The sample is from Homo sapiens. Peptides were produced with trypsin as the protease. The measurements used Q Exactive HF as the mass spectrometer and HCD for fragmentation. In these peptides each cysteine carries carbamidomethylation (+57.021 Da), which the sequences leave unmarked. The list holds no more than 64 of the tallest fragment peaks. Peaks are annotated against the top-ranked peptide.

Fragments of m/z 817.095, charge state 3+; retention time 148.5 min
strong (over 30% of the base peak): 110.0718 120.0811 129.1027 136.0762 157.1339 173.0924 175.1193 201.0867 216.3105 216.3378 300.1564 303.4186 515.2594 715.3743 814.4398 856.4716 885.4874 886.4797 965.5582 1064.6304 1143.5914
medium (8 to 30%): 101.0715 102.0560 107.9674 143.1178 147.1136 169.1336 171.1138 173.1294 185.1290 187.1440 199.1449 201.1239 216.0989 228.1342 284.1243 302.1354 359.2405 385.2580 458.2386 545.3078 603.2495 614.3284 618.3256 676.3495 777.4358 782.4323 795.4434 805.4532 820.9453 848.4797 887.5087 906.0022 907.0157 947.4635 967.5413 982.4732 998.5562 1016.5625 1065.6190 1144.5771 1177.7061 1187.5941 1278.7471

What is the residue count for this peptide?
A total of 24 residues.

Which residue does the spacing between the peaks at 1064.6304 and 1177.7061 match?
It works out to 113.0757, which fits leucine or isoleucine (L/I) (residue mass 113.0841).

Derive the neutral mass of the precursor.
Mass (neutral) 2448.263 Da, computed as (m/z − 1.00728) × 3.

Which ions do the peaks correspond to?
* 175.1193 = y1 +R
* 359.2405 = y3 +AL
* 545.3078 = y5 +AD
* 795.4434 = y7 +HI
* 965.5582 = y9 +GL
* 1064.6304 = y10 +V
* 1177.7061 = y11 +I
* 1278.7471 = y12 +T
* 777.4358 = y15²⁺ +SST
* 820.9453 = y16²⁺ +S
* 856.4716 = y17²⁺ +A
* 906.0022 = y18²⁺ +V
* 201.0867 = b2 +AE
* 302.1354 = b3 +T
* 284.1243 = b3-H2O
* 173.0924 = a2
* 300.1564 = int IAD
* 102.0560 = imm. E
* 110.0718 = imm. H
* 136.0762 = imm. Y

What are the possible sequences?
1. AETSSYVASSSTTIVGLHIADALR | secure
Probably mixed in: AVLAHVDVQTLSSQLAVTVGPGER, charge 3, m/z 816.45; its peaks: b2 171.1138, y4 458.2386, y5 515.2594, y6 614.3284, y7 715.3743, b8 805.4532, y8 814.4398